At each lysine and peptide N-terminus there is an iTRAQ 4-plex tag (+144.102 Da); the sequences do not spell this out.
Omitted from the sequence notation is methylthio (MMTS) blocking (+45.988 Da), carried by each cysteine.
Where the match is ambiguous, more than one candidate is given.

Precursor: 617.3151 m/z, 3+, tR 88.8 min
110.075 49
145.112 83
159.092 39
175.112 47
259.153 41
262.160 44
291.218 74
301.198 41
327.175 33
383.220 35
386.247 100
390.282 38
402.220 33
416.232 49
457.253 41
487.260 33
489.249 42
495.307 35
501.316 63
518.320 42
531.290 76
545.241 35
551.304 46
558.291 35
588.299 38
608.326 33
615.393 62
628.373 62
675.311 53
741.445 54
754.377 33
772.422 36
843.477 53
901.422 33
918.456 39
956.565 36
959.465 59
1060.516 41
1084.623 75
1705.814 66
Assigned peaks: 159.092 [Imm-W] | 259.153 [b1] | 489.249 [y4] | 675.311 [y5] | 772.422 [b5-H2O] | 959.465 [y8] | 1060.516 [y9]
Matches:
1. NFLDRTGNLWQEGR, 90%
PTMs: only the fixed ones
Elemental formula: C78[13C]3H124N25[15N]O24
Theoretical neutral mass: 1848.9353 Da
Share of listed intensity explained: 16%
Taxon: Acidithiobacillus ferrooxidans
Residues whose order the peaks leave open: F2-R5, G7-L9, Q11-R14

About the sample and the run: This one is from Acidithiobacillus ferrooxidans ATCC 53993. Experimental condition: strain: ATCC 53993; material: cells; itraq mix: control (114), adapted to 100 mM CdSO4 (115), 60 min shock in 75 mM CdSO4 (116). For digestion, trypsin was used. MS used: TripleTOF 5600.